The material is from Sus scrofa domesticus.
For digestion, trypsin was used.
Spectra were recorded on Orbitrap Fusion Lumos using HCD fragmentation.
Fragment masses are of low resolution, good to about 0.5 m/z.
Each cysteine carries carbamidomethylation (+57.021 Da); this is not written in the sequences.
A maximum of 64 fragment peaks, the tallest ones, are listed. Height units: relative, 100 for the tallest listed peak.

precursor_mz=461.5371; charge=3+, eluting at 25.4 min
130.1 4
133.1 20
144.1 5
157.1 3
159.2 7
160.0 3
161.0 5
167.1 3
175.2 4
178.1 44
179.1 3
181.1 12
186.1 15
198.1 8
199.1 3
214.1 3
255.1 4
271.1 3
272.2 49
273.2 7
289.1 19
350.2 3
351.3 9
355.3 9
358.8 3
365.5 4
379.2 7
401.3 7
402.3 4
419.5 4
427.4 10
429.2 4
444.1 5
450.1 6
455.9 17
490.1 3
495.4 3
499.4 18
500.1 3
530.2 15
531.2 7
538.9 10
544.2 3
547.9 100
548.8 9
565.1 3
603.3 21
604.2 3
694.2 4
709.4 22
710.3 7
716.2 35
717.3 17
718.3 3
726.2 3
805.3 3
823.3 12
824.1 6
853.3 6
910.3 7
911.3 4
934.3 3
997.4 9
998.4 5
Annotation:
  175.2 y1 +R
  272.2 y2 +P
  401.3 y3 +E
  716.2 y5 +WE
  358.8 y5++
  910.3 y7 +GH
  997.4 y8 +S
  499.4 y8++
  547.9 y9++ +P
  289.1 b2 +CQ
  157.1 y1-H2O
  255.1 y2-NH3
  538.9 y9-H2O++
  271.1 b2-H2O
  133.1 a1
  427.4 y6++ or b7++
  530.2 y4 or b5
  159.2 imm W
  717.3 y5 M+1
  911.3 y7 M+1
  998.4 y8 M+1
Leading candidate: CQPSGHWEEPR (confident)
Mass error: +4.4 ppm; Share of listed intensity explained: 53%; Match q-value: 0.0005; Measured neutral mass: 1381.589 Da